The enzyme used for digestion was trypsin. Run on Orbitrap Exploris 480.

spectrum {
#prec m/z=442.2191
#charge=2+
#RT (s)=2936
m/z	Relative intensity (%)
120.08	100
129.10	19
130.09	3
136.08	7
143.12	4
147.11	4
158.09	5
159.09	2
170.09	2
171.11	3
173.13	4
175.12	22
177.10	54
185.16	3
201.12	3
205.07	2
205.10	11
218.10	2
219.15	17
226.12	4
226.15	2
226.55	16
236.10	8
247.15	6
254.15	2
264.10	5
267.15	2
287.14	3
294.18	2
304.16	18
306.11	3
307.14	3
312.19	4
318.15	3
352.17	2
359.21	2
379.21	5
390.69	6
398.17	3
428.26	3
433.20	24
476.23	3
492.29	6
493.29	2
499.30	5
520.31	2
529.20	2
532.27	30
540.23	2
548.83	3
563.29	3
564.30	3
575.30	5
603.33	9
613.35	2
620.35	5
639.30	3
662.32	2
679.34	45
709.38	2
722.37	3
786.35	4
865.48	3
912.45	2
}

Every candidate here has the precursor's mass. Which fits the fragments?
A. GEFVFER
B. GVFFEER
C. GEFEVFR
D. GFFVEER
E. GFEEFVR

Best fit: D
Counting the matched b and y ions gives 3 for A, 3 for B, 1 for C, 7 for D and 3 for E.

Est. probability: 98%
Identified fragments: {"120.08": "imm F", "158.09": "y1-NH3+", "175.12": "y1+", "177.10": "a2+", "205.10": "b2+", "219.15": "int(FV-CO)", "247.15": "int(FV)", "287.14": "y2-NH3+", "304.16": "y2+", "352.17": "b3+", "433.20": "y3+", "532.27": "y4+", "662.32": "y5-NH3+", "679.34": "y5+"}